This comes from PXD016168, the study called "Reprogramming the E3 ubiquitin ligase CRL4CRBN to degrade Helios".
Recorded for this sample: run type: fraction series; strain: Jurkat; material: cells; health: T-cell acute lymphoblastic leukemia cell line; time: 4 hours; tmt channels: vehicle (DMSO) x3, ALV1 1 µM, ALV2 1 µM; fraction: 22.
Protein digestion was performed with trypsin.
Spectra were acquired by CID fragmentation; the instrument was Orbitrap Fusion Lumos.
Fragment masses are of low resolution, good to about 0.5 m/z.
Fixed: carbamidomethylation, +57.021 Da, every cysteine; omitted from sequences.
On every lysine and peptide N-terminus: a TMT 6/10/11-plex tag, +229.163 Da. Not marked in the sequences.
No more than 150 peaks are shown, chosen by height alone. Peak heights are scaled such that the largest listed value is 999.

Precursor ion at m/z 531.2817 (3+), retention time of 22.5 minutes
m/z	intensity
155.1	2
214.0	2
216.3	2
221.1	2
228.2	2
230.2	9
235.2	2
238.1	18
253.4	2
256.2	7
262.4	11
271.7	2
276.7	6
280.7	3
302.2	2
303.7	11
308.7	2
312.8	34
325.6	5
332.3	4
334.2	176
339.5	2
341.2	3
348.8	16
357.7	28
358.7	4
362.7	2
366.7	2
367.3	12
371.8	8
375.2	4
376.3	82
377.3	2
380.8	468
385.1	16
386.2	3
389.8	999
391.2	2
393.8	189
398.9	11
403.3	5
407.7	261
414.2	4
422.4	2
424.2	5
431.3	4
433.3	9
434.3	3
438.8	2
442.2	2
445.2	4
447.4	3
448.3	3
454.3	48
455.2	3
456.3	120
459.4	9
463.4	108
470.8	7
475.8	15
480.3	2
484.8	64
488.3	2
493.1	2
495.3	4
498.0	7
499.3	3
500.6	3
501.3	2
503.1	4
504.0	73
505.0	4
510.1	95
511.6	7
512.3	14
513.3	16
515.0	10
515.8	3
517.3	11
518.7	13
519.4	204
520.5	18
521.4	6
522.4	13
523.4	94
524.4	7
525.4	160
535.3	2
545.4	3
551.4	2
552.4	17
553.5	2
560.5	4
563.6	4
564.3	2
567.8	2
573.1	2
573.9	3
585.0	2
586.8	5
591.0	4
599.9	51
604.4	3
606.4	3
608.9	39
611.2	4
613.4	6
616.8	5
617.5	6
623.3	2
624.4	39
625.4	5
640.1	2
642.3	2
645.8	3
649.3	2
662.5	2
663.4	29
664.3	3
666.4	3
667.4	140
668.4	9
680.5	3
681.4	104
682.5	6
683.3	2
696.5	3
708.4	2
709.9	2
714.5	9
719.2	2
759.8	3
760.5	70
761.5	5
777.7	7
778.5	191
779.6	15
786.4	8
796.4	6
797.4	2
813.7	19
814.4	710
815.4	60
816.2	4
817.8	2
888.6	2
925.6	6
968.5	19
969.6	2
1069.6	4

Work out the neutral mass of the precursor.
Computed: 1590.823 Da. Method: (m/z − 1.00728) × 3.

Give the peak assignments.
376.3 y1 +K | 523.4 y2 +M(ox) | 624.4 y3 +T | 312.8 y3^2 | 681.4 y4 +G | 778.5 y5 +P | 389.8 y5^2 | 463.4 y6^2 +F | 667.4 b4 | 334.2 b4^2 | 814.4 b5 +F | 407.7 b5^2 | 456.3 b6^2 +P | 484.8 b7^2 +G | 608.9 b9^2 +TM(ox) | 663.4 y4-H2O | 760.5 y5-H2O | 380.8 y5-H2O^2 | 454.3 y6-H2O^2 | 599.9 b9-H2O^2 | 525.4 prec-H2O^3 | 377.3 y1+i | 524.4 y2+i | 625.4 y3+i | 664.3 y4-H2O+i | 668.4 b4+i | 682.5 y4+i | 761.5 y5-H2O+i | 779.6 y5+i | 815.4 b5+i

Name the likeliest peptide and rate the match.
HGQDFPGTM(ox)K
Confidence: 0.99